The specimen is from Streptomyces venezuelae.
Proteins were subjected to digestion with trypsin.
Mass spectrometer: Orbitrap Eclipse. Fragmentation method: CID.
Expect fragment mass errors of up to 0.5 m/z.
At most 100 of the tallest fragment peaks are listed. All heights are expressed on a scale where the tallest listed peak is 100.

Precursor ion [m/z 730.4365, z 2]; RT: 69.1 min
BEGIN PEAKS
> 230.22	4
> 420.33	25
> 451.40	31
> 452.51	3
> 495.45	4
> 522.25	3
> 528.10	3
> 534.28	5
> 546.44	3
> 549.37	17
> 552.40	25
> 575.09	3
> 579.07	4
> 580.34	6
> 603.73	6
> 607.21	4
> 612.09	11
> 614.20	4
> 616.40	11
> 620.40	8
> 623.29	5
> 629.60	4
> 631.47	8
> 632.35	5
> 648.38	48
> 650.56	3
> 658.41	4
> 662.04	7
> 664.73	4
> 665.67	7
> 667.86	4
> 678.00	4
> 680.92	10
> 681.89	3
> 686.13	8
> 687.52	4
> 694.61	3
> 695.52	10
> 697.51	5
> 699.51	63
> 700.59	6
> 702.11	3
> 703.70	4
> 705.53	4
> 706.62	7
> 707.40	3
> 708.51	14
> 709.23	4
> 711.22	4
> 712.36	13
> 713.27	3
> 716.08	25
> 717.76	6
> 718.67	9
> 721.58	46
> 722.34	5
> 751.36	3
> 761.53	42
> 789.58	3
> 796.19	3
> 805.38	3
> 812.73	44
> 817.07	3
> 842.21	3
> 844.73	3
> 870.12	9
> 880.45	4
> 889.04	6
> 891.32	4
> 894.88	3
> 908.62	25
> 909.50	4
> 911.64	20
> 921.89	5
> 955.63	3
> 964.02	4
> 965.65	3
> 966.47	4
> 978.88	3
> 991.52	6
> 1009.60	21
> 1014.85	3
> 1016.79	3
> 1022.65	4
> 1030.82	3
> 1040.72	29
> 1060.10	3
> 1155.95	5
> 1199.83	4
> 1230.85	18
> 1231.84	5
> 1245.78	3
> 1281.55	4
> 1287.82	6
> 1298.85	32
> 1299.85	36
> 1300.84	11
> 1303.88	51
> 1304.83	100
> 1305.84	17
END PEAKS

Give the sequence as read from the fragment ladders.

Precursor m/z 730.4365, charge 2+, neutral mass 1458.858 Da.

With water plus a proton (19.018) as the starting point, the y ladder from the C-terminus reads:
y1 451.40: +432.38 = K(+304.21)
y2 552.40: +101.00 = T
y3 699.51: +147.11 = F
y4 812.73: +113.22 = L/I
y5 911.64: +98.91 = V
y6 1040.72: +129.08 = E
From the final y ion to the whole peptide (MH+): 419.15 = D with the terminal +304.21

b ladder (N-terminus first), start = proton (1.007):
b1 420.33: +419.32 = D with the terminal +304.21
b2 549.37: +129.04 = E
b3 648.38: +99.01 = V
b4 761.53: +113.15 = L/I
b5 908.62: +147.09 = F
b6 1009.60: +100.98 = T
Mass difference, last b ion to MH+ minus H2O: 432.26 = K(+304.21)

[TMTpro]-DEVIFTK[TMTpro] is the matched peptide, and its calculated mass is 1458.858 Da. Note that the steps do not separate L from I.

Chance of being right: 0.99
Ion assignments: b1 420.33, y1 451.40, y1 M+1 452.51, b2 549.37, y2 552.40, a3 620.40, b3 648.38, y3 699.51, y3 M+1 700.59, p-H2O++ 721.58, b4 761.53, y4 812.73, b5 908.62, b5 M+1 909.50, y5 911.64, b6 1009.60, y6-H2O 1022.65, y6 1040.72